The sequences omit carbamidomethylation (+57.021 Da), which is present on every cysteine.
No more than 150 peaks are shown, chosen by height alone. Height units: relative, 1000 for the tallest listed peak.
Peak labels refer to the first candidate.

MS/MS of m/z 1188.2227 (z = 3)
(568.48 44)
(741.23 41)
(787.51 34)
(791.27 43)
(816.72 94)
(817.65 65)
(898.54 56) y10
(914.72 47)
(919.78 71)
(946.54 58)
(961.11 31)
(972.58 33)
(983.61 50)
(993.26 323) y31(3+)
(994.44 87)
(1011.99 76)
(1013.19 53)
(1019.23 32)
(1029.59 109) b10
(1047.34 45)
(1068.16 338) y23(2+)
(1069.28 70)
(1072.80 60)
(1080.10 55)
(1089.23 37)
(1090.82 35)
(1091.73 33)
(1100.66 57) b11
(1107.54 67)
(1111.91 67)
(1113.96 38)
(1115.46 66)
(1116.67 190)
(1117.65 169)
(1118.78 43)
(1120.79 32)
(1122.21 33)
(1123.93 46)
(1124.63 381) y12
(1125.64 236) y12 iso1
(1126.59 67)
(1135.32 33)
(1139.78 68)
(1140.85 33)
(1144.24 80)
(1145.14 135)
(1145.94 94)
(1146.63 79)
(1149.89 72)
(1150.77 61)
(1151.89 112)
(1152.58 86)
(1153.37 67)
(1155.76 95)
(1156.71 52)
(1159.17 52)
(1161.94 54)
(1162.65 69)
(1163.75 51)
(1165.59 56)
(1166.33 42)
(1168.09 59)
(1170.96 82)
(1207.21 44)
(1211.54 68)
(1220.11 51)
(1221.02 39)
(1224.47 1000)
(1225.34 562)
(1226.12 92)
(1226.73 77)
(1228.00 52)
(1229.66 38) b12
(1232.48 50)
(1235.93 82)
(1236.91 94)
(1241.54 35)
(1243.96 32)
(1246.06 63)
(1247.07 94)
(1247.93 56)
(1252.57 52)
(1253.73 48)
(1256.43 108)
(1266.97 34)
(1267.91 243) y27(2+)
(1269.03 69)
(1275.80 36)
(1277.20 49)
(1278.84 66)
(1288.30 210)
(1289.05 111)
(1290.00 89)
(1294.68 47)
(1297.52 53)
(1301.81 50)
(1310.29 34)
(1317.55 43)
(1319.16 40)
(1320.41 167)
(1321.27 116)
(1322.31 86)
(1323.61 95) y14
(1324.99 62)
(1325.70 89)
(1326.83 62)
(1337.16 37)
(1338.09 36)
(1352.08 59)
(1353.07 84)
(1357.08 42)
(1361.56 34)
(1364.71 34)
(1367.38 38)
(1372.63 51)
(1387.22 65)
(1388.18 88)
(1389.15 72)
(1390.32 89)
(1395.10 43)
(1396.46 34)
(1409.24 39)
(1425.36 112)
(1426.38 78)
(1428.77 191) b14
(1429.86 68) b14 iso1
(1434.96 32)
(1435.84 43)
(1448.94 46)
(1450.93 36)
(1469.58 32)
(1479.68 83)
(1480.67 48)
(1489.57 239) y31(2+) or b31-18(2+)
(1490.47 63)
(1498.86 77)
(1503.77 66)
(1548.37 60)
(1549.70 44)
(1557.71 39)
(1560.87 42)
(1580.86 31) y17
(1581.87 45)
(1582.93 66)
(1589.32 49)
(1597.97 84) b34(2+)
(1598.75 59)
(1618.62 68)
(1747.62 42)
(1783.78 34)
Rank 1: KAEAADKAEDAEAQPAEGAEGAEAKPESGGEGAAPPR (90%)
Molecular formula: C146H232N44O60
Mass error: +0.2 ppm
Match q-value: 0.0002
Neutral mass: 3561.646 Da

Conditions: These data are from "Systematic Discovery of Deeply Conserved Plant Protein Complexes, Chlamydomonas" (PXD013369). This sample is of Chlamydomonas reinhardtii origin. Sample details: run type: fraction series; strain: UTEX 2337 (cell wall-less); material: whole cells; extract: nuclear extract (CelLytic PN kit); method: size exclusion fractionation (BioSep-SEC-s4000), Orbitrap Fusion; fraction: 27. Proteolytic enzyme: trypsin. The fragment scans are low resolution (about ±0.5 m/z).